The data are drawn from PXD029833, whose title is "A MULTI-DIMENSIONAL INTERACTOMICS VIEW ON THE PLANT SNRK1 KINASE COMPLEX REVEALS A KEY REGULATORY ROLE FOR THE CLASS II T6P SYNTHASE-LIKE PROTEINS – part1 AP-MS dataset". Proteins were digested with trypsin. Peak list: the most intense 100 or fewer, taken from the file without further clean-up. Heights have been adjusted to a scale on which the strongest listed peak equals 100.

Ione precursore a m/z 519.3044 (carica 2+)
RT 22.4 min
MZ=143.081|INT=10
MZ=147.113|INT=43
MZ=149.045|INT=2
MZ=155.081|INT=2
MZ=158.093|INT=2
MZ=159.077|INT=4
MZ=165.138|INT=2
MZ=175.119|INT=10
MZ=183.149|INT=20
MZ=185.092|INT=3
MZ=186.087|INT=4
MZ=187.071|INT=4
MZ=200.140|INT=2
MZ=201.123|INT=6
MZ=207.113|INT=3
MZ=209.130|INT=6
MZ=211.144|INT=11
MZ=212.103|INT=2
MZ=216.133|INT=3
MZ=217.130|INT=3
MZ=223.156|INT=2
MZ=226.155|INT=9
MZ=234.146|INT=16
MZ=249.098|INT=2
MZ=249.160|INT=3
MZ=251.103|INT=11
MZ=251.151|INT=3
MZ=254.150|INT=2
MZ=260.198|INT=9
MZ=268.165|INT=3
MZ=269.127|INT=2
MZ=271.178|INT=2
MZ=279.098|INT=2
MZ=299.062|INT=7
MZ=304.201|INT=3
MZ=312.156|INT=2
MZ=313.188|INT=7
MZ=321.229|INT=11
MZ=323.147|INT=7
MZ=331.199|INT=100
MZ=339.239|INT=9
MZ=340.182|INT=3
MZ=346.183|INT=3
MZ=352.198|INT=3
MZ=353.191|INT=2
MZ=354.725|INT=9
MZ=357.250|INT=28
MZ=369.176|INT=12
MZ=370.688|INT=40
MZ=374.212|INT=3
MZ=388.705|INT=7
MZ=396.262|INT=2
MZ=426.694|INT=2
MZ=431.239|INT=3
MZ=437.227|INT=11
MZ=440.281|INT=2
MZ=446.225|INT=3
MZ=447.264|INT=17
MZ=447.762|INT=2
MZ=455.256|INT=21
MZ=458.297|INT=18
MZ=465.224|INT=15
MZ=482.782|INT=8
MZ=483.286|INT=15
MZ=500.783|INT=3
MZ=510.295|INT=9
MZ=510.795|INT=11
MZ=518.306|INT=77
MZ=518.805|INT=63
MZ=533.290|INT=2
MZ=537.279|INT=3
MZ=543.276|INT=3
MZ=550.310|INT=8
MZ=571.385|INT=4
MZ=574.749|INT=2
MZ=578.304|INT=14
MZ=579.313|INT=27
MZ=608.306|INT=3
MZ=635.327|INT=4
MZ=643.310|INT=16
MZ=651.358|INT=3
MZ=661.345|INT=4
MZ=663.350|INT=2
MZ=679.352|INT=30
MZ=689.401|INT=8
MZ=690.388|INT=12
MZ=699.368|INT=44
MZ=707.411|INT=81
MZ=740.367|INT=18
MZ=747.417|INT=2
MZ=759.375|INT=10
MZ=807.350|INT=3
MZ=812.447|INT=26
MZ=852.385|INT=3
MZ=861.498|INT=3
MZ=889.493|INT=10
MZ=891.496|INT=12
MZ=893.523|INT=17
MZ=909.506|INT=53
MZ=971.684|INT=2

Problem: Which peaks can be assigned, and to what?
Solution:
y1 +K 147.113
y2 +S 234.146
y3 +P 331.199
y4 +D 446.225
y7 +GPV 699.368
y8 +I 812.447
y9 +P 909.506
y9(2+) 455.256
b2 +KP 226.155
b3 +I 339.239
b4 +G 396.262
b7 +PVD 707.411
b9 +PS 891.496
y2-H2O 216.133
y3-H2O 313.188
b2-NH3 209.130
b3-H2O 321.229
b7-H2O 689.401
b7-NH3 690.388
precursor-H2O(2+) 510.295
precursor-NH3(2+) 510.795
int(GP) 155.081
int(PI-CO) 183.149
int(PS) 185.092
int(PI) 211.144
int(GPV) 254.150
int(PIG) 268.165
int(PVD) 312.156
int(GPVD) 369.176
int(PIGPVD) 579.313

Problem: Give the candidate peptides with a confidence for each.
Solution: KPIGPVDPSK
Confidence in the match: secure, 99%
Alternatives: -

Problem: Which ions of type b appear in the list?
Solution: b2, b3, b4, b7 and b9.

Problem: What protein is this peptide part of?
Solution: (thale cress) hypothetical protein (AT9943_LOCUS11890, A0A7G2ESJ9), residues 485 to 494 (other genes whose proteins hold it: 5).